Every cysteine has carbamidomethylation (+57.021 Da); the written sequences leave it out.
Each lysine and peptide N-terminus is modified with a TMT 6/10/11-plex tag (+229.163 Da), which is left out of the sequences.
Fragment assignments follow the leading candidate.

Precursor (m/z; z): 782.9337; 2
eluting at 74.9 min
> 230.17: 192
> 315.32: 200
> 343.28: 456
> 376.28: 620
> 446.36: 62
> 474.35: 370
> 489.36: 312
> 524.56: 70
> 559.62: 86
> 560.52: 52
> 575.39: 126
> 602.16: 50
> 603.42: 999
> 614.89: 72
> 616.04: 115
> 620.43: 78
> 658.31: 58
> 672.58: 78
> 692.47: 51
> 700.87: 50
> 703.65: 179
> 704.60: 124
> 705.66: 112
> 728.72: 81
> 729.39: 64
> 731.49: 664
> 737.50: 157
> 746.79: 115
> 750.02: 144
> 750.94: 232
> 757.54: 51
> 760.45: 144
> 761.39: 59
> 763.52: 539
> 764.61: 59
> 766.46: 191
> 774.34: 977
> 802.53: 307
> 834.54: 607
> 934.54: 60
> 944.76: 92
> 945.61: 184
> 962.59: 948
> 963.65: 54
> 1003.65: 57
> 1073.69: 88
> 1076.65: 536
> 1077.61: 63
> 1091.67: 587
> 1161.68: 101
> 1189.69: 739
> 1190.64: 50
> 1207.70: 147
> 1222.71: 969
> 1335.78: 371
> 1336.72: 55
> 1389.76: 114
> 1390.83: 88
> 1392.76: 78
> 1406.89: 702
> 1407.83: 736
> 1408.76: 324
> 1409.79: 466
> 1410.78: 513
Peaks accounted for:
376.28	y1+ +K
489.36	y2+ +I
763.52	y4+ +CN
834.54	y5+ +A
962.59	y6+ +Q
1091.67	y7+ +E
1222.71	y8+ +M
343.28	b1+ +L
474.35	b2+ +M
731.49	b4+ +EQ
802.53	b5+ +A
1076.65	b7+ +CN
1189.69	b8+ +I
1073.69	y7-H2O+
315.32	a1+
446.36	a2+
575.39	a3+
934.54	a6+
1161.68	a8+
603.42	b3+ or y3+
945.61	y6-NH3+ or b6-NH3+
774.34	parent-H2O++
764.61	y4+ M+1
963.65	y6+ M+1
1077.61	b7+ M+1
1190.64	b8+ M+1
Top candidate: LMEQACNIK
Match probability: 99%
Mods: only the fixed ones
Chemical formula: C61[13C]8H119N15[15N]2O19S2
Precursor error: +0.6 ppm
Organism: Homo sapiens
Observed mass: 1563.853 Da
Residues the ladder does not order: C6-N7

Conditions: The sample was sourced from Homo sapiens. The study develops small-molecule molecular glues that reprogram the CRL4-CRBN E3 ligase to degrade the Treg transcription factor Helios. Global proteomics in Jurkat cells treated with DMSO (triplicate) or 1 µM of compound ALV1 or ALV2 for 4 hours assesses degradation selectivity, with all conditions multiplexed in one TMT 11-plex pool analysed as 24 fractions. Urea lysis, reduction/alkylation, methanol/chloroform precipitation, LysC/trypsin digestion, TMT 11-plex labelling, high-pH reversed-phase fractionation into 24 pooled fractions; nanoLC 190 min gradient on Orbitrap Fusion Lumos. Sample details: run type: fraction series; strain: Jurkat; material: cells; health: T-cell acute lymphoblastic leukemia cell line; time: 4 hours; tmt channels: vehicle (DMSO) x3, ALV1 1 µM, ALV2 1 µM; fraction: 17. Digestion protease: trypsin. Setup: Orbitrap Fusion Lumos, CID. Fragment m/z values are accurate only to about 0.5.